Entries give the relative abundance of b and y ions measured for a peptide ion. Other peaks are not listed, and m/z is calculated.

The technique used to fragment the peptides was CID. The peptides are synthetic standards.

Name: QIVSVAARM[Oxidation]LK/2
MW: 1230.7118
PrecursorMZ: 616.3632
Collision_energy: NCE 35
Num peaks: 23
242.150 18 b2
260.197 6 y2
341.218 15 b3
402.742 6 y7++
407.232 9 y3
428.250 6 b4
446.258 15 y8++
486.768 12 b9++
495.792 50 y9++
527.319 6 b5
543.310 21 b10++
552.334 29 y10++
563.333 18 y4
598.356 100 b6
634.370 26 y5
705.408 59 y6
804.476 15 y7
825.494 9 b8
891.508 59 y8
972.530 12 b9
990.576 59 y9
1085.614 29 b10
1103.661 15 y10

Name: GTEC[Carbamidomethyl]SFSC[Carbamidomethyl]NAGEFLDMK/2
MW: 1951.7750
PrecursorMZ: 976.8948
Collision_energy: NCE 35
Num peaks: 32
278.153 5 y2
393.180 20 y3
448.150 3 b4
506.264 19 y4
535.182 4 b5
636.273 1 y11++
653.333 52 y5
682.250 7 b6
709.808 1 y12++
753.324 2 y13++
769.282 5 b7
782.375 13 y6
833.339 31 y14++
839.397 77 y7
897.860 20 y15++
910.434 36 y8
929.313 9 b8
948.384 4 y16++
1024.477 39 y9
1043.356 8 b9
1114.393 18 b10
1171.414 5 b11
1184.507 45 y10
1271.539 100 y11
1300.457 22 b12
1418.608 37 y12
1447.525 14 b13
1505.640 31 y13
1560.609 24 b14
1665.671 4 y14
1675.636 45 b15
1806.677 12 b16

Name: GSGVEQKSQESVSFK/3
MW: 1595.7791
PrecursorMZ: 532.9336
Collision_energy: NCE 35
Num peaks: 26
202.082 2 b3
301.151 16 b4
343.677 1 b7++
381.213 5 y3
387.193 3 b8++
412.711 5 y7++
430.193 5 b5
451.222 9 b9++
456.227 6 y8++
480.282 5 y4
515.744 22 b10++
520.275 30 y9++
558.252 2 b6
559.260 3 b11++
567.314 14 y5
584.304 35 y10++
608.794 2 b12++
648.825 100 y11++
652.310 1 b13++
686.347 4 b7
696.356 18 y6
698.359 27 y12++
726.870 89 y13++
773.379 2 b8
824.415 3 y7
911.447 2 y8

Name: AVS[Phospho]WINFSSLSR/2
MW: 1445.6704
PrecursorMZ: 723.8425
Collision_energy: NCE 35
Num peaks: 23
262.151 6 y2
338.111 3 b3
348.687 2 y6++
375.235 6 y3
405.709 2 y7++
462.267 17 y4
524.190 9 b4
549.299 31 y5
555.291 2 y9++
637.275 14 b5
638.790 7 y10++
688.324 9 y11++
696.367 100 y6
751.317 5 b6
810.410 45 y7
898.386 5 b7
923.495 18 y8
985.418 3 b8
1072.450 2 b9
1109.574 7 y9
1185.534 2 b10
1272.566 2 b11
1276.572 5 y10

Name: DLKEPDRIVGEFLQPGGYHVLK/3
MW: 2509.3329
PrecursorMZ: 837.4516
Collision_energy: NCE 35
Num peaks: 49
357.213 4 b3
358.708 1 y6++
359.265 1 y3
427.722 1 b7++
435.745 9 y8++
486.256 7 b4
496.324 2 y4
533.798 2 b9++
556.317 2 y10++
562.309 2 b10++
583.309 1 b5
626.830 4 b11++
629.851 3 y11++
659.388 2 y5
694.372 4 y12++
698.336 3 b6
700.364 15 b12++
716.409 5 y6
722.883 5 y13++
756.906 19 b13++
772.417 6 y14++
773.430 9 y7
820.936 76 b14++
828.959 5 y15++
854.437 1 b7
869.462 3 b15++
870.483 100 y8
897.973 10 b16++
907.010 4 y16++
926.484 4 b17++
964.523 3 y17++
967.521 7 b8
998.542 15 y9
1008.015 3 b18++
1013.049 38 y18++
1066.589 8 b9
1076.545 7 b19++
1077.571 23 y19++
1111.626 8 y10
1123.611 4 b10
1126.079 6 b20++
1141.618 7 y20++
1182.621 9 b21++
1252.653 3 b11
1258.694 4 y11
1399.722 2 b12
1444.758 3 y13
1512.806 4 b13
1640.864 4 b14